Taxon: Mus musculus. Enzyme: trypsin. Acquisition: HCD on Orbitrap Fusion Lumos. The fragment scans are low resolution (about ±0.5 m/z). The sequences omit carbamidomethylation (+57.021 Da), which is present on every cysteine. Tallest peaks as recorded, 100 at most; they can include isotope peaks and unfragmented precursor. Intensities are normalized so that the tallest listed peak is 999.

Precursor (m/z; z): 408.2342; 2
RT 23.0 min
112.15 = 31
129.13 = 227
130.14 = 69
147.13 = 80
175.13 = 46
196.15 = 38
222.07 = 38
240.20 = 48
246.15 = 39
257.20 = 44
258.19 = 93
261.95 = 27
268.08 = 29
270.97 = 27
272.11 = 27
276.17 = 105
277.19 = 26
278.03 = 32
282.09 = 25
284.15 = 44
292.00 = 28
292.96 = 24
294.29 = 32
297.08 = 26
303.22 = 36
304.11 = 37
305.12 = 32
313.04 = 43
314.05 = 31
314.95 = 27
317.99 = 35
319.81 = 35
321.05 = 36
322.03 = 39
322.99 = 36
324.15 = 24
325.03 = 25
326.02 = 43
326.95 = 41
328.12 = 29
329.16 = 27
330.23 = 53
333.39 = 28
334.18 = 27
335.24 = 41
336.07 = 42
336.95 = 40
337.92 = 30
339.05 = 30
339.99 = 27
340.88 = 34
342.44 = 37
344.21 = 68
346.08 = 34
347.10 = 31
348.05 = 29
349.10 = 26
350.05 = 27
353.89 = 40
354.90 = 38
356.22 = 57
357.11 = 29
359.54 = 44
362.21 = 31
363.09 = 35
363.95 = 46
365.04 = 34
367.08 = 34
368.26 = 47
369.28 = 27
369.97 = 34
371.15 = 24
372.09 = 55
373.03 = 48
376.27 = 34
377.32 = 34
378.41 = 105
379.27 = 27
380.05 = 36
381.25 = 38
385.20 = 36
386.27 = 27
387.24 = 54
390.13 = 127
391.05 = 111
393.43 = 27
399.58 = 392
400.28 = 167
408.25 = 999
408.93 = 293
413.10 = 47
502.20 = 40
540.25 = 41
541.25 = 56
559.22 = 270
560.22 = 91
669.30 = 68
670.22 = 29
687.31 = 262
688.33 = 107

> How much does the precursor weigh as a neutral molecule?
Multiplying (m/z − 1.00728) by 2 gives a neutral mass of 814.454 Da.

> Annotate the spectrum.
y1 +K at 147.13 | y2 +E at 276.17 | y4 +PE at 502.20 | y5 +G at 559.22 | y6 +K at 687.31 | b2 +KK at 257.20 | b5 +GPE at 540.25 | b6 +E at 669.30 | y1-H2O at 129.13 | y5-H2O at 541.25 | b2-NH3 at 240.20 | b3-NH3 at 297.08 | precursor-H2O++ at 399.58 | y5 iso1 at 560.22 | y6 iso1 at 688.33

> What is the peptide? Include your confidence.
KKGPEEK
Confidence in the match: highly likely, 95%
Also possible: none

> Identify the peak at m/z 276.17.
Peak at m/z 276.17, assigned y2: the last 2 residues (EK), charge 1+.